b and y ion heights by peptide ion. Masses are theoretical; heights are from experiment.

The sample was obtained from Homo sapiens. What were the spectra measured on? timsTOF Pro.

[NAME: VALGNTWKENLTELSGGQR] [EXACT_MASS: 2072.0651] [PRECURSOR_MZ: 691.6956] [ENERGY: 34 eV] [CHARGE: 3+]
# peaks
417.220 : 40 <y4>
504.252 : 100 <y5>
613.830 : 97 <b11 2+>
617.337 : 74 <y6>
666.349 : 70 <y12 2+>
746.379 : 58 <y7>
847.427 : 39 <y8>
866.934 : 53 <y15 2+>
895.445 : 47 <y16 2+>
987.506 : 64 <y18 2+>
999.526 : 26 <b9>
1331.691 : 37 <y12>

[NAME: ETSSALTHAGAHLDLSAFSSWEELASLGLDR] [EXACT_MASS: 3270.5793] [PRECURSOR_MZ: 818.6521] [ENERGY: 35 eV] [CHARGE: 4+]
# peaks
403.230 : 40 <y3>
460.251 : 73 <y4>
573.336 : 100 <y5>
660.367 : 47 <y6>
731.405 : 71 <y7>
752.873 : 81 <b15 2+>
796.389 : 77 <b16 2+>
827.389 : 19 <b8>
844.489 : 43 <y8>
948.958 : 61 <b19 2+>
973.531 : 35 <y9>
992.474 : 63 <b20 2+>
1102.574 : 22 <y10>
1214.556 : 40 <b23 2+>

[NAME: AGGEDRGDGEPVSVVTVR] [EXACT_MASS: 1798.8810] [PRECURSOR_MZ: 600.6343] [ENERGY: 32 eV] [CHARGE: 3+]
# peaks
375.235 : 100 <y3>
472.689 : 86 <b10 2+>
474.303 : 60 <y4>
521.215 : 43 <b11 2+>
573.372 : 50 <y5>
660.404 : 99 <y6>
758.306 : 36 <b8>
759.472 : 35 <y7>
815.328 : 36 <b9>
836.418 : 75 <y16 2+>
856.525 : 25 <y8>
944.370 : 57 <b10>

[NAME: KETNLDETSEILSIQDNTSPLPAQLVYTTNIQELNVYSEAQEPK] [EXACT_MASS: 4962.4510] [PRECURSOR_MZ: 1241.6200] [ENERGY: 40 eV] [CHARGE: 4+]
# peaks
501.267 : 92 <y4>
701.346 : 99 <y6>
787.401 : 39 <b14 2+>
788.378 : 45 <y7>
908.944 : 64 <b16 2+>
951.442 : 53 <y8>
965.966 : 53 <b17 2+>
1050.510 : 54 <y9>
1060.005 : 21 <b19 2+>
1147.511 : 71 <b10>
1164.553 : 26 <y10>
1165.074 : 45 <b21 2+>
1234.121 : 100 <y21 2+>
1260.595 : 45 <b11>

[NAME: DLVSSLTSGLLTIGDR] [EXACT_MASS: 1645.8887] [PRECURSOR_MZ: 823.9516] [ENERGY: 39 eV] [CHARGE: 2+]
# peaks
328.187 : 100 <b3>
347.167 : 75 <y3>
674.383 : 98 <y6>
716.383 : 41 <b7>
844.489 : 42 <y8>
931.521 : 38 <y9>
1032.568 : 49 <y10>
1232.684 : 35 <y12>
1319.717 : 23 <y13>

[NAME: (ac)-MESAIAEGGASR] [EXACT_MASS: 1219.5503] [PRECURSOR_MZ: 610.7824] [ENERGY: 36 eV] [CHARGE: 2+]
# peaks
303.101 : 30 <b2>
390.133 : 33 <b3>
390.210 : 22 <y4>
447.231 : 65 <y5>
461.170 : 15 <b4>
574.254 : 17 <b5>
576.274 : 75 <y6>
645.291 : 25 <b6>
647.311 : 100 <y7>
760.395 : 93 <y8>
831.432 : 46 <y9>
918.464 : 15 <y10>
1047.506 : 10 <y11>

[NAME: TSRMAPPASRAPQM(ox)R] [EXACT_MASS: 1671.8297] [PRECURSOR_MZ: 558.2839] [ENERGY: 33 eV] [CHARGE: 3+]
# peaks
466.740 : 100 <y8 2+>
515.267 : 74 <y9 2+>
547.266 : 53 <y4>
612.319 : 53 <b12 2+>
786.398 : 45 <y14 2+>
812.408 : 43 <b8>
932.473 : 37 <y8>
1029.526 : 54 <y9>

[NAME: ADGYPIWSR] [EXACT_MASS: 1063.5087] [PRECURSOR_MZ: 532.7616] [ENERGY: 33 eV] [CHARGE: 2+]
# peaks
448.230 : 90 <y3>
561.314 : 69 <y4>
658.367 : 73 <y5>
821.430 : 100 <y6>
878.452 : 18 <y7>
993.479 : 59 <y8>

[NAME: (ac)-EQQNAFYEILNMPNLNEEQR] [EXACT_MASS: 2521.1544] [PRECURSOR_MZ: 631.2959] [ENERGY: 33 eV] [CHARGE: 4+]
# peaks
303.178 : 60 <y2>
432.220 : 40 <y3>
542.221 : 100 <b4>
561.263 : 78 <y4>
675.306 : 86 <y5>
788.390 : 52 <y6>
902.433 : 60 <y7>
999.485 : 48 <y8>

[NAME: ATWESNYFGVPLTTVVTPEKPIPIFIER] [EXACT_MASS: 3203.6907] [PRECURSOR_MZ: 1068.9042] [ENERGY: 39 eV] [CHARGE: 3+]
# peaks
488.214 : 92 <b4>
689.289 : 71 <b6>
852.352 : 40 <b7>
920.533 : 68 <y16 2+>
984.588 : 8 <y8>
999.421 : 63 <b8>
1025.601 : 63 <y18 2+>
1075.135 : 100 <y19 2+>
1103.646 : 89 <y20 2+>
1155.510 : 43 <b10>
1177.180 : 49 <y21 2+>
1258.712 : 56 <y22 2+>

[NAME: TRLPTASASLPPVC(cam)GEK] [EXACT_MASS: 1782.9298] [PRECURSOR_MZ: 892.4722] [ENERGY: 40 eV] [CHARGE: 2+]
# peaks
493.208 : 90 <y4>
569.341 : 32 <b5>
640.378 : 100 <b6>
689.329 : 63 <y6>
727.410 : 48 <b7>
1095.616 : 70 <b11>